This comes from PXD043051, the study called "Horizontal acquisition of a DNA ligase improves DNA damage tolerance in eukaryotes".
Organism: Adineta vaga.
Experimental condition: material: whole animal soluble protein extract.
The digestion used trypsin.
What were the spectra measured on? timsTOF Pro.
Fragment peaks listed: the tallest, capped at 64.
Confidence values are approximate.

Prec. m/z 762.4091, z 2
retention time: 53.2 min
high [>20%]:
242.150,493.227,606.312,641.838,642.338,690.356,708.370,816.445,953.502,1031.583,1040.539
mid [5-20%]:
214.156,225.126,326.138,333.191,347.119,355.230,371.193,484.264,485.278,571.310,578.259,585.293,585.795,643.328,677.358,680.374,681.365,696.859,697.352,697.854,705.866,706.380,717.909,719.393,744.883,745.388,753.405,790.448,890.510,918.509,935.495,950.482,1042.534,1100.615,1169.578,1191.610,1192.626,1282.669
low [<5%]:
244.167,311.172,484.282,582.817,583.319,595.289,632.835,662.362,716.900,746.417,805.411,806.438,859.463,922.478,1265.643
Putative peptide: LQLESHPIIC[Carbamidomethyl]WK (prob. 0.99)
Mods: carbamidomethylation on C10 | Molecular formula: C70H110N18O18S | Calculated monoisotopic mass: 1522.7966 Da | Mass error: +4.6 ppm | Explained intensity: 81% | Bonds covered: 10 of 11 | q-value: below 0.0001 | Neutral mass: 1522.804 Da
Peak assignments:
* 214.156 = a2
* 225.126 = b2-NH3
* 242.150 = b2
* 333.191 = y2
* 347.119 = int(C[Carbamidomethyl]W)
* 355.230 = b3
* 371.193 = int(QLE)
* 484.264 = int(PIIC[Carbamidomethyl])
* 484.282 = b4
* 493.227 = y3
* 571.310 = b5
* 585.293 = y9++
* 585.795 = y9++ isotope
* 606.312 = y4
* 632.835 = y10-H2O++
* 641.838 = y10++
* 642.338 = y10++ isotope
* 680.374 = a6
* 690.356 = b6-H2O
* 696.859 = y11-H2O++
* 697.352 = y11-NH3++
* 697.854 = y11-NH3++ isotope
* 705.866 = y11++
* 708.370 = b6
* 719.393 = y5
* 753.405 = p-H2O++
* 805.411 = b7
* 816.445 = y6
* 890.510 = a8
* 918.509 = b8
* 953.502 = y7
* 1031.583 = b9
* 1040.539 = y8
* 1169.578 = y9
* 1191.610 = b10
* 1265.643 = y10-NH3
* 1282.669 = y10